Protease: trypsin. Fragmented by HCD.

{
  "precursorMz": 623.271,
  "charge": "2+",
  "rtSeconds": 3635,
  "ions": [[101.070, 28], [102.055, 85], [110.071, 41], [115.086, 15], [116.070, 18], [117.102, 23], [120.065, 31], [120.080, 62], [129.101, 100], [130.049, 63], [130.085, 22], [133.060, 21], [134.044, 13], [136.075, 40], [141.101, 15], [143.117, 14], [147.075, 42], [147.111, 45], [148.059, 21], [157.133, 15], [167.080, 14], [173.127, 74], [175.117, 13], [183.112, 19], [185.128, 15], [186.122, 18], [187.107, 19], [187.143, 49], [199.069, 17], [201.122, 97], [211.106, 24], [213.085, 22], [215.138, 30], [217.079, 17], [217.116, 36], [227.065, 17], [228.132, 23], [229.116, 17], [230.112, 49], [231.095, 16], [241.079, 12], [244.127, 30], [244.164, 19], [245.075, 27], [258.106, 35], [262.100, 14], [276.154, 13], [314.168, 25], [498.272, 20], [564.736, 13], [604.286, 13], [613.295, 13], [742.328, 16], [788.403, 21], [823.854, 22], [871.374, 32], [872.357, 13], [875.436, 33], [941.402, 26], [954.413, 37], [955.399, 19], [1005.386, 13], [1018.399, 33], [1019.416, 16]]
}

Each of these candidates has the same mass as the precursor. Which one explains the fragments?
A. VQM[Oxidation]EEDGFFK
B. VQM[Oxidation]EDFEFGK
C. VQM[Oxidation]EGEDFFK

(A)
The matched b and y ions number 7 for A, 5 for B and 5 for C.

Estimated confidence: probable
Assigned peaks: y1 = 147.111, y4 = 498.272, y5 = 613.295, y6 = 742.328, y7 = 871.374, y8 = 1018.399, b2 = 228.132, y1-H2O = 129.101, y1-NH3 = 130.085, y8-CH4SO = 954.413, y9-H2O++ = 564.736, b2-NH3 = 211.106, immonium Q = 101.070, immonium E = 102.055, immonium F = 120.080